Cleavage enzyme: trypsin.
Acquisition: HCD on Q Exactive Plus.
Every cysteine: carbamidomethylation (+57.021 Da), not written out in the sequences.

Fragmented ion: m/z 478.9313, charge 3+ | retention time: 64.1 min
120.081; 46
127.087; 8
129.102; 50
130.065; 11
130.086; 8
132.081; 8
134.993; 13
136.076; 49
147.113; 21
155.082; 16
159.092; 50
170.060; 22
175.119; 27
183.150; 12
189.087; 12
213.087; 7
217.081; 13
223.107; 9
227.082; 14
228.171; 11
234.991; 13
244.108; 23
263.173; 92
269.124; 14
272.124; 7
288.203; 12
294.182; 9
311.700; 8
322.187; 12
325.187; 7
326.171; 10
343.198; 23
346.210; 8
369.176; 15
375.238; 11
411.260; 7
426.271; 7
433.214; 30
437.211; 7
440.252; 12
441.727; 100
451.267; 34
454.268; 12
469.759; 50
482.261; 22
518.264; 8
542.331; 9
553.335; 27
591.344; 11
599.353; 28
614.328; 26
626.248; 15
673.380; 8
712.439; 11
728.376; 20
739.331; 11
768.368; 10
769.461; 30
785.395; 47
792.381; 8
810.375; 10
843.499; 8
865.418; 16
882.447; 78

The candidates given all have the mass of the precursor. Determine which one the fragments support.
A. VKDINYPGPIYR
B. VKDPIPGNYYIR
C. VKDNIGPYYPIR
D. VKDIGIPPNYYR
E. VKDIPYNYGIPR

VKDPIPGNYYIR, choice B.

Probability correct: 0.99
Fragment matches: y1 at 175.119, y2 at 288.203, y3 at 451.267, y4 at 614.328, y5 at 728.376, y6 at 785.395, y7 at 882.447, y7(2+) at 441.727, b2 at 228.171, b3 at 343.198, b4 at 440.252, b5 at 553.335, y6-NH3 at 768.368, y7-NH3 at 865.418, y7-NH3(2+) at 433.214, b3-H2O at 325.187, b3-NH3 at 326.171, int(PG-CO) at 127.087, int(PG) at 155.082, int(DP) at 213.087, int(PGN) at 269.124, int(KDPI) at 454.268, immonium Y at 136.076